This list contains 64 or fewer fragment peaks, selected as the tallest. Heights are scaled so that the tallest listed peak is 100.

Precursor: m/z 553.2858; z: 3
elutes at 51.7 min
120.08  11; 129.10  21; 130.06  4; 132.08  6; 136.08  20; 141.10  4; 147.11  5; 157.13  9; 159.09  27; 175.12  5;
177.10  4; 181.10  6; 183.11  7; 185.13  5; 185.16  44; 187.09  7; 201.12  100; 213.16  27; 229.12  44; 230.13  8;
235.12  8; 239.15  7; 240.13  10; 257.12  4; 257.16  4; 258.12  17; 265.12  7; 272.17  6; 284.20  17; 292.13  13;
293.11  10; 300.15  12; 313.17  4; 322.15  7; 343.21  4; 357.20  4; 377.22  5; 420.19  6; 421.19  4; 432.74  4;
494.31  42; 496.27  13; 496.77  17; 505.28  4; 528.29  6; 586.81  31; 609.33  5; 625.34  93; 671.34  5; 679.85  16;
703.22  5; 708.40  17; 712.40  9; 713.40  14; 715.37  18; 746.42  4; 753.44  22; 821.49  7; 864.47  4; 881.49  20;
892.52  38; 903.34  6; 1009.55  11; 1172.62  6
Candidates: {"N[+0.9840]LAWYQQKPGQAPR": "high"}
Mods: deamidation on N1 | Chemical formula: C75H112N22O21 | Explained intensity: 59% | Bonds covered: 11 of 13 | Observed mass: 1656.836 Da
Explained peaks:
| m/z | ion |
|---|---|
| 201.12 | a(2) |
| 625.34 | y(6) |
| 229.12 | b(2) |
| 586.81 | y(10)^2+ |
| 159.09 | W immonium |
| 753.44 | y(7) |
| 136.08 | Y immonium |
| 881.49 | y(8) |
| 715.37 | y(12)^2+ |
| 496.77 | y(9)-NH3^2+ |
| 258.12 | int AW |
| 679.85 | y(11)^2+ |
| 292.13 | int YQ |
| 300.15 | b(3) |
| 1009.55 | y(9) |
| 157.13 | int LA-CO |
| 230.13 | int AW-CO |
| 272.17 | y(2) |
| 528.29 | y(5) |
| 420.19 | int YQQ |
| 1172.62 | y(10) |
| 175.12 | y(1) |
| 671.34 | y(11)-NH3^2+ |
| 377.22 | y(7)^2+ |
| 185.13 | int LA |
| 343.21 | y(3) |
| 257.16 | int QK |
| 421.19 | int AWY |
| 505.28 | y(9)^2+ |
| 432.74 | y(8)-NH3^2+ |
| 313.17 | y(6)^2+ |
| 864.47 | y(8)-NH3 |
| 257.12 | int QQ |

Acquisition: Species sampled: Homo sapiens. Sample conditions: material: lung tissue; clinical group: lung adenocarcinoma tumor; method: nanoLC-MS/MS, Q Exactive Plus, data-dependent, label-free. The experiment used HCD for fragmentation.